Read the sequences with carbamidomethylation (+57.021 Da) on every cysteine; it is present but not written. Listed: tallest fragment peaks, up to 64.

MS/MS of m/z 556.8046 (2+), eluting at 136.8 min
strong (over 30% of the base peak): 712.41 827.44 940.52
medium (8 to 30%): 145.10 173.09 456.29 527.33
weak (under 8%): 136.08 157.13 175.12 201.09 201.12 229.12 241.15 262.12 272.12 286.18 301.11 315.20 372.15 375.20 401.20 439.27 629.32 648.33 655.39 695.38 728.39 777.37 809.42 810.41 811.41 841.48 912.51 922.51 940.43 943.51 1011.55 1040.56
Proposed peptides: {"TAIDGQAPALR": "very high, 99%"}
Modifications: none
Formula: C47H81N15O16
Explained intensity: 89%
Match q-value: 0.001
Source protein: Fe-S cluster assembly ATPase SufC (sufC, A0A2I1I307)
Position in protein: 110-120
Protein's organism: Schaalia odontolytica
Neutral mass: 1111.595 Da
Marked peaks:
827.44: y8
712.41: y7
940.52: y9
456.29: y4
527.33: y5
173.09: b2
145.10: a2
655.39: y6
810.41: y8-NH3
809.42: y8-H2O
922.51: y9-H2O
439.27: y4-NH3
229.12: int ID
695.38: y7-NH3
175.12: y1
286.18: b3
1011.55: y10
372.15: int DGQA
301.11: int DGQ
401.20: b4
201.12: int ID-CO

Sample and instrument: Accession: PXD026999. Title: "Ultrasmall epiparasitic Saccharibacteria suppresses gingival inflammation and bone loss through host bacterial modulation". This sample is of Schaalia odontolytica origin. The study asks how association with the ultrasmall epibiont Saccharibacteria (TM7) changes its host bacterium Schaalia odontolytica XH001 and its ability to induce periodontal inflammation. Cell wall proteomes of XH001 cultures with and without the TM7 epibiont (5 biological replicates each) were compared by nanoLC-MS/MS. The proteins were cleaved with trypsin. The mass spectrometer used for acquisition was Orbitrap Fusion.